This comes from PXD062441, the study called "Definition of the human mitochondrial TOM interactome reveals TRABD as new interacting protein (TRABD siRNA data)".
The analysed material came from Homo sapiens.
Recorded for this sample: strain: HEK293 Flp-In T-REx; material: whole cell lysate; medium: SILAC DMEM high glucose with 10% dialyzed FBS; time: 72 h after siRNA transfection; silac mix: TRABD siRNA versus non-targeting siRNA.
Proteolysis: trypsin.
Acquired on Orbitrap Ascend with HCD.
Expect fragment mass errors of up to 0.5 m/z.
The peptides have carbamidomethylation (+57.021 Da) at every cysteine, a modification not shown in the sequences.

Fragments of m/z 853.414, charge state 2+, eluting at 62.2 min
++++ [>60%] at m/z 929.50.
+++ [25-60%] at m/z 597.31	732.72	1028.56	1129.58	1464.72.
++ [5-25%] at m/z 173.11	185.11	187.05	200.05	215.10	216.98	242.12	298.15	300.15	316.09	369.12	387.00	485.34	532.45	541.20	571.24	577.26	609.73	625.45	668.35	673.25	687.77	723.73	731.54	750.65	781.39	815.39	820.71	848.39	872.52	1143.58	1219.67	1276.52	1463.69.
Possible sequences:
1. DVTNFTVGGFAPMSPR(+10) - 0.99
Mods: a heavy SILAC label on R16
Matched intensity: 55%
Bond coverage: 12 of 15
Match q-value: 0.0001
Protein: Transcription elongation factor SPT5 (SUPT5H, O00267)
Precursor neutral mass: 1704.813 Da
Fragment annotation: 185.11 = y1; 187.05 = a2; 215.10 = b2; 298.15 = b3-H2O; 316.09 = b3; 369.12 = y3; 577.26 = b5; 597.31 = y5; 668.35 = y6; 815.39 = y7; 872.52 = y8; 929.50 = y9; 1028.56 = y10; 1129.58 = y11; 1276.52 = y12